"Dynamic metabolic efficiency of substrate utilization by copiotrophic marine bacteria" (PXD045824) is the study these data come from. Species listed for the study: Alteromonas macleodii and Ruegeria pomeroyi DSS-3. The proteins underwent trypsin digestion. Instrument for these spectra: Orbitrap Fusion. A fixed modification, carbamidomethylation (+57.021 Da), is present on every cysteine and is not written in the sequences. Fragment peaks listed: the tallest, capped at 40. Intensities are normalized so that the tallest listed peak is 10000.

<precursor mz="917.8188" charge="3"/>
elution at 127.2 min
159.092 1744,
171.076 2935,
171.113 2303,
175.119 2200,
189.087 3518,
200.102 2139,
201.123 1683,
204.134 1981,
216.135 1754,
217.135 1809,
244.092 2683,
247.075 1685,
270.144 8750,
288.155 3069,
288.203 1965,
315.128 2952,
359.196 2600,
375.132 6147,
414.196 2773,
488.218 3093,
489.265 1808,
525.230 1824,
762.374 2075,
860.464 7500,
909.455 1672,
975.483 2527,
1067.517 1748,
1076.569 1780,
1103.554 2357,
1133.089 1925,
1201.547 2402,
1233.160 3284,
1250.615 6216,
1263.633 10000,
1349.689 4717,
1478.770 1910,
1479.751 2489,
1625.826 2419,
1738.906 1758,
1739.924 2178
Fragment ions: {"imm. W": 159.092, "b2-H2O": 171.076, "internal VA": 171.113, "b2": 189.087, "internal AQ": 200.102, "internal TV": 201.123, "y2": 204.134, "internal SK": 216.135, "internal NE": 244.092, "b3-H2O": 270.144, "b3": 288.155, "internal NEA": 315.128, "b4": 359.196, "internal NEAV": 414.196, "y5": 489.265, "y7": 762.374, "y8": 909.455, "y10": 1067.517, "y21++": 1133.089, "y12": 1263.633, "y14": 1478.770, "y15": 1625.826, "y16": 1738.906, "y16 isotope": 1739.924}
Best hit: STVAQNEAVIIFSKPVSAFSWGEVGK
Reliability: very strong, 99%
Modifications: none; Molecular formula: C126H195N31O38; Calculated monoisotopic mass: 2750.4279 Da; Intensity explained: 57%; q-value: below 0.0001; From protein: Lipoprotein (SPO2973a, V5V0K9); Position in protein: 71-96; Stretches of unproven order: S1-T2, N6-I10, S13-K14, P15-V16, S17-A18, S20-W21, G22-V24, G25-K26